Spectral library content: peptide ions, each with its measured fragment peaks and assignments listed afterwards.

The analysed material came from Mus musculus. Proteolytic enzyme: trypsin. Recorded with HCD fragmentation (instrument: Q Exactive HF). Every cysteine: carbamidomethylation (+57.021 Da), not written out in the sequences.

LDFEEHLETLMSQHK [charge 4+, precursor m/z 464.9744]
120.08 (int. 75) = imm F
127.09 (int. 9)
129.10 (int. 17) = y1-H2O
130.07 (int. 6)
130.09 (int. 10) = y1-NH3
136.08 (int. 5)
142.09 (int. 10)
147.11 (int. 15) = y1
156.08 (int. 12)
157.13 (int. 5)
159.09 (int. 4)
167.05 (int. 2)
169.10 (int. 6)
169.13 (int. 3)
175.09 (int. 11)
175.12 (int. 5)
183.11 (int. 15)
187.11 (int. 100)
187.14 (int. 6)
190.09 (int. 4)
201.12 (int. 22) = a2
207.11 (int. 3)
213.09 (int. 2)
215.10 (int. 16)
215.14 (int. 6)
217.10 (int. 5)
221.10 (int. 7)
222.40 (int. 3)
223.15 (int. 5)
227.17 (int. 2)
229.12 (int. 19) = b2
235.11 (int. 68)
243.13 (int. 6)
249.10 (int. 13)
249.12 (int. 7)
251.15 (int. 9)
260.20 (int. 10)
263.10 (int. 5)
266.16 (int. 19) = y2-H2O
267.11 (int. 13)
284.17 (int. 34) = y2
315.65 (int. 2) = y5++
335.14 (int. 6) = SQH-H2O internal
342.20 (int. 21)
353.15 (int. 7) = SQH internal
356.22 (int. 6)
359.03 (int. 4)
360.03 (int. 6)
361.03 (int. 28)
362.18 (int. 6) = EHL-H2O internal
371.16 (int. 2)
373.28 (int. 5)
377.19 (int. 2)
378.14 (int. 11) = EEH-H2O internal
380.19 (int. 8) = EHL internal
394.22 (int. 5) = y3-H2O
395.20 (int. 5) = y3-NH3
396.15 (int. 14) = EEH internal
427.29 (int. 4)
431.08 (int. 9)
455.29 (int. 11)
456.20 (int. 6)
463.23 (int. 5)
481.25 (int. 8) = y4-H2O
482.24 (int. 2) = y4-NH3
484.19 (int. 6) = MSQH internal
486.36 (int. 10)
491.22 (int. 5)
499.26 (int. 31) = y4
502.21 (int. 2)
509.24 (int. 7) = EEHL internal
515.23 (int. 2)
530.31 (int. 2)
543.22 (int. 5) = FEEH internal
568.37 (int. 2)
592.27 (int. 5)
612.30 (int. 8)
613.29 (int. 2)
615.40 (int. 12)
620.27 (int. 2)
630.30 (int. 29) = y5
638.28 (int. 4)
656.30 (int. 4)
658.24 (int. 6)
714.47 (int. 30)
721.31 (int. 4)
732.35 (int. 2) = y12-H2O++
739.33 (int. 5)
743.39 (int. 7) = y6
771.33 (int. 7) = b6
785.34 (int. 4)
844.43 (int. 8) = y7
868.38 (int. 5)
886.40 (int. 6)
900.37 (int. 5)
973.47 (int. 8) = y8
974.47 (int. 4)
983.41 (int. 7)
1001.42 (int. 4)
1086.55 (int. 5) = y9
Estimated confidence: 0.99

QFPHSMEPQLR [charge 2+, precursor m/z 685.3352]
120.08 (int. 4) = imm F
129.10 (int. 8)
130.09 (int. 2)
136.08 (int. 3)
147.11 (int. 4)
155.09 (int. 1)
166.06 (int. 2)
173.13 (int. 2)
175.12 (int. 12) = y1
201.12 (int. 2)
207.12 (int. 3)
216.10 (int. 2)
222.14 (int. 2)
230.13 (int. 5)
231.11 (int. 4)
235.12 (int. 8)
239.09 (int. 2)
244.16 (int. 2)
248.14 (int. 4) = a2
255.14 (int. 6)
258.12 (int. 2) = b2-H2O
260.20 (int. 2)
272.17 (int. 100)
298.14 (int. 3)
314.17 (int. 2)
355.07 (int. 2)
359.03 (int. 5)
430.09 (int. 2)
465.22 (int. 2)
490.24 (int. 1) = y8-H2O++
499.25 (int. 3) = y8++
513.31 (int. 5) = y4
547.77 (int. 4) = y9++
642.35 (int. 1) = y5
658.40 (int. 2)
668.40 (int. 4)
773.40 (int. 3) = y6
822.42 (int. 1)
860.43 (int. 10) = y7
953.45 (int. 3)
997.48 (int. 3) = y8
1094.54 (int. 9) = y9
Estimated confidence: 0.99

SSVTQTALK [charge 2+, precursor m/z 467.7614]
120.08 (int. 43)
126.06 (int. 3)
127.09 (int. 3)
128.11 (int. 8)
129.07 (int. 22)
129.10 (int. 100) = y1-H2O
130.09 (int. 38) = y1-NH3
136.08 (int. 30)
141.10 (int. 10)
143.08 (int. 4)
145.10 (int. 3)
147.08 (int. 41) = a2
147.11 (int. 52) = y1
155.08 (int. 3)
155.12 (int. 3)
157.06 (int. 10) = b2-H2O
158.09 (int. 8)
159.08 (int. 4)
159.11 (int. 19)
169.10 (int. 4)
169.13 (int. 3)
171.11 (int. 3)
173.09 (int. 9)
173.13 (int. 42)
175.07 (int. 30) = b2
175.12 (int. 43)
183.11 (int. 5)
183.15 (int. 3)
185.09 (int. 3)
187.11 (int. 3)
195.08 (int. 4)
195.11 (int. 3)
197.09 (int. 9)
199.11 (int. 4)
201.12 (int. 16)
209.09 (int. 4)
212.10 (int. 13)
222.81 (int. 5)
226.12 (int. 12)
226.15 (int. 4)
228.13 (int. 3)
230.11 (int. 22)
233.16 (int. 4)
234.14 (int. 4)
240.13 (int. 3)
244.17 (int. 18)
249.16 (int. 4)
250.16 (int. 4)
251.10 (int. 15)
255.14 (int. 3)
256.13 (int. 16) = b3-H2O
258.14 (int. 4)
260.20 (int. 18) = y2
276.11 (int. 3)
279.10 (int. 8)
294.12 (int. 10)
301.15 (int. 3) = QTA internal
304.97 (int. 3)
313.15 (int. 10) = TQT-H2O internal
322.12 (int. 3)
329.19 (int. 4)
331.16 (int. 7) = TQT internal
331.23 (int. 16) = y3
341.22 (int. 28)
368.23 (int. 3)
372.22 (int. 8)
378.72 (int. 9)
384.19 (int. 14)
395.71 (int. 15)
402.20 (int. 10) = TQTA internal
427.69 (int. 12)
432.28 (int. 24) = y4
449.21 (int. 3)
450.27 (int. 3)
459.23 (int. 3)
465.25 (int. 3)
483.26 (int. 5)
497.27 (int. 3)
515.28 (int. 3)
525.31 (int. 8)
526.32 (int. 11)
543.31 (int. 11) = y5-NH3
547.30 (int. 3)
560.34 (int. 12) = y5
561.33 (int. 3)
575.29 (int. 4)
578.26 (int. 12)
596.35 (int. 37)
641.33 (int. 11)
643.38 (int. 4) = y6-H2O
661.38 (int. 64) = y6
677.33 (int. 11)
689.38 (int. 9)
690.38 (int. 19)
691.35 (int. 4)
704.41 (int. 4)
734.39 (int. 3)
736.38 (int. 10)
760.45 (int. 27) = y7
839.44 (int. 8)
Estimated confidence: 0.99

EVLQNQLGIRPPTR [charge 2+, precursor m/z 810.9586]
120.08 (int. 2)
129.10 (int. 4)
130.74 (int. 2)
131.12 (int. 4)
158.09 (int. 3) = y1-NH3
175.12 (int. 51) = y1
183.11 (int. 5)
201.12 (int. 35) = a2
202.73 (int. 5)
202.75 (int. 4)
202.81 (int. 2)
211.11 (int. 4) = b2-H2O
220.97 (int. 2)
222.27 (int. 6)
222.29 (int. 5)
225.12 (int. 2)
229.12 (int. 35) = b2
242.15 (int. 22) = LQ internal
243.11 (int. 15) = QN internal
244.16 (int. 3)
304.11 (int. 2)
304.98 (int. 4)
310.21 (int. 2)
323.20 (int. 2)
324.19 (int. 11) = b3-H2O
325.19 (int. 2)
341.22 (int. 3) = VLQ internal
342.20 (int. 9) = b3
354.14 (int. 4)
356.19 (int. 4) = y3-NH3
359.23 (int. 2)
371.17 (int. 3) = QNQ internal
373.22 (int. 5) = y3
410.24 (int. 3)
452.26 (int. 11) = b4-H2O
453.24 (int. 16) = b4-NH3
470.27 (int. 100) = b4
519.32 (int. 4) = y9++
567.82 (int. 4) = b10-NH3++
576.33 (int. 2) = b10++
584.31 (int. 4) = b5
609.35 (int. 22) = y5-NH3
626.38 (int. 2) = y5
631.35 (int. 3) = y11-H2O++
640.36 (int. 10) = y11++
688.39 (int. 3) = y12-NH3++
695.33 (int. 4) = b6-NH3
696.90 (int. 19) = y12++
722.43 (int. 4) = y6-NH3
736.46 (int. 3)
744.77 (int. 2)
746.44 (int. 24) = y13++
779.45 (int. 45) = y7-NH3
788.95 (int. 12)
796.47 (int. 8) = y7
801.96 (int. 64) = precursor-H2O++
802.61 (int. 3)
892.53 (int. 21) = y8-NH3
909.56 (int. 5) = y8
976.65 (int. 2)
978.54 (int. 3) = b9-NH3
1020.59 (int. 10) = y9-NH3
1117.61 (int. 3)
1123.65 (int. 8) = a10
1133.63 (int. 3) = b10-H2O
1134.64 (int. 29) = b10-NH3
1151.65 (int. 47) = b10
1245.66 (int. 9)
1262.69 (int. 11) = y11-NH3
1279.73 (int. 3) = y11
1375.78 (int. 4) = y12-NH3
1402.79 (int. 3)
1418.79 (int. 9)
1446.82 (int. 15) = b13
1447.79 (int. 4)
1464.81 (int. 10)
Estimated confidence: 0.99

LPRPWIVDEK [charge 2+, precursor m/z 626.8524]
120.08 (int. 37)
127.09 (int. 11)
129.07 (int. 6)
129.10 (int. 100) = y1-H2O
130.09 (int. 64) = y1-NH3
136.08 (int. 34)
141.10 (int. 3)
143.12 (int. 6)
147.11 (int. 83) = y1
155.12 (int. 8)
157.13 (int. 3)
169.13 (int. 3)
171.11 (int. 7)
173.09 (int. 3)
173.13 (int. 3)
175.12 (int. 16)
183.15 (int. 14) = a2
185.16 (int. 3)
196.14 (int. 6)
197.13 (int. 14)
199.18 (int. 8)
201.12 (int. 5)
204.13 (int. 7)
209.13 (int. 17)
210.13 (int. 7)
211.14 (int. 7) = b2
213.16 (int. 3)
214.15 (int. 11)
215.14 (int. 3)
219.11 (int. 8)
223.58 (int. 5)
226.12 (int. 5)
226.15 (int. 3)
229.12 (int. 9)
233.16 (int. 6)
238.12 (int. 16)
240.13 (int. 5)
242.15 (int. 3)
242.18 (int. 5)
243.13 (int. 8)
244.16 (int. 11)
245.13 (int. 3)
249.16 (int. 3)
252.11 (int. 6)
256.13 (int. 3)
258.14 (int. 20) = y2-H2O
260.20 (int. 28)
269.11 (int. 8)
276.15 (int. 9) = y2
283.14 (int. 12)
286.17 (int. 3)
294.18 (int. 17)
311.14 (int. 5)
327.16 (int. 3)
341.18 (int. 3)
342.20 (int. 3)
348.16 (int. 3)
358.21 (int. 6)
365.18 (int. 8)
366.13 (int. 5)
366.18 (int. 10)
367.24 (int. 8) = b3
373.28 (int. 7)
375.21 (int. 3)
383.15 (int. 7)
391.18 (int. 5) = y3
410.20 (int. 10)
494.25 (int. 3)
498.21 (int. 3)
523.28 (int. 7)
537.26 (int. 12)
570.31 (int. 3) = y9++
622.36 (int. 6)
623.36 (int. 7)
632.34 (int. 7)
645.28 (int. 3)
650.35 (int. 25)
651.35 (int. 28)
731.40 (int. 3)
732.41 (int. 8)
735.46 (int. 6) = a6
749.42 (int. 9)
750.42 (int. 15)
754.41 (int. 3)
763.46 (int. 7) = b6
800.41 (int. 3)
834.53 (int. 6)
860.45 (int. 5)
861.45 (int. 10)
864.47 (int. 3)
878.46 (int. 17)
879.46 (int. 37)
887.56 (int. 7)
974.52 (int. 3)
977.56 (int. 23) = b8
978.55 (int. 8)
991.53 (int. 3)
992.54 (int. 11)
1010.55 (int. 8)
1106.60 (int. 6) = b9
Estimated confidence: 0.99